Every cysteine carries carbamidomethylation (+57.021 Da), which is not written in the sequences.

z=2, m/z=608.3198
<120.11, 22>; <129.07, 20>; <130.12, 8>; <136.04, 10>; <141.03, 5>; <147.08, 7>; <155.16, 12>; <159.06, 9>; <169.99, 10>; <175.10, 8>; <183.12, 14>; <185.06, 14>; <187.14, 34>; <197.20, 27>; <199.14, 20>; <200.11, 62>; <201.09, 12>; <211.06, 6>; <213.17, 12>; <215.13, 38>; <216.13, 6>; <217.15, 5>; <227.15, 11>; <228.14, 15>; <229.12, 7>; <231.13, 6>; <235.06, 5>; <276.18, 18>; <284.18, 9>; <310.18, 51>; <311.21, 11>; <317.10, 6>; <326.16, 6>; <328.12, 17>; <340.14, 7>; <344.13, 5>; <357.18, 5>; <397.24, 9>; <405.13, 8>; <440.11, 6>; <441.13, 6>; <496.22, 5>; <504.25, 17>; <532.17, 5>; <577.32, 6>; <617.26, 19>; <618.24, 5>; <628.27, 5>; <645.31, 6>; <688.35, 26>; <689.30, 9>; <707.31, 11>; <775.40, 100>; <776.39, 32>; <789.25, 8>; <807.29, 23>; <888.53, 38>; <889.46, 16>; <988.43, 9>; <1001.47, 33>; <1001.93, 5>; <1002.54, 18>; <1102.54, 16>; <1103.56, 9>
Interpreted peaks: 775.40 is y(6) | 310.18 is b(3)-H2O | 888.53 is y(7) | 215.13 is b(2) | 187.14 is a(2) | 1001.47 is y(8) | 776.39 is y(6) 13C | 197.20 is b(2)-H2O | 328.12 is b(3) | 889.46 is y(7) 13C | 1102.54 is y(9) | 1103.56 is y(9) 13C | 175.10 is y(1) | 628.27 is y(5)-H2O | 532.17 is y(4)
Call: ITLLENNDQR
Estimated probability: 0.99
Modifications: none
Formula: C50H86N16O19
Calculated monoisotopic mass: 1214.6255 Da
Backbone bonds with an ion: 6 of 9
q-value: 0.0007
Source protein: TNF receptor-associated factor 5 (TRAF5, O00463)
Taxon: Homo sapiens
Precursor neutral mass: 1214.625 Da

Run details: Organism(s): Homo sapiens. The sample: material: cervical cytology cells (ThinPrep liquid-based sample); method: Orbitrap Fusion Lumos, DDA. The digesting enzyme was trypsin. Fragment masses are of low resolution, good to about 0.5 m/z.